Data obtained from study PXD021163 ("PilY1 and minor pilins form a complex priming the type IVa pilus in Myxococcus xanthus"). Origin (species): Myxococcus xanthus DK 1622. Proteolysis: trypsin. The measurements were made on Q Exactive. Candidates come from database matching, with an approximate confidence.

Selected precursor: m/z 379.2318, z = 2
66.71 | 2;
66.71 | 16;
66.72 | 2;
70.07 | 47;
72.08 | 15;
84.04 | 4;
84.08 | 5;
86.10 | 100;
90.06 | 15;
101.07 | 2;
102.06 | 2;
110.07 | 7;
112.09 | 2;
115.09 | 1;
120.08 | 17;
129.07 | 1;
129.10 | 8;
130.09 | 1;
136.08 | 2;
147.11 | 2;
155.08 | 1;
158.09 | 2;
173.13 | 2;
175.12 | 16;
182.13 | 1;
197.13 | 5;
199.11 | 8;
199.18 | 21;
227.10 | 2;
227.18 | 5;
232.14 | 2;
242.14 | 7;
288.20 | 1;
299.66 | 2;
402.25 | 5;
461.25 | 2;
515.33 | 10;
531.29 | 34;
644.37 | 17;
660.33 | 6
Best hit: LLGGEIR
Est. probability: 30%
Close rivals: LLEGIGR, probability 30%; anything else, probability 40%
More than one sequence is compatible with the scan.
Neutral mass: 756.449 Da
Identified fragments for the first candidate:
84.04 imm. E-H2O
86.10 imm. L/I
102.06 imm. E
112.09 imm. R-NH3
158.09 y1-NH3
175.12 y1
199.18 a2
227.18 b2
288.20 y2
531.29 y5
644.37 y6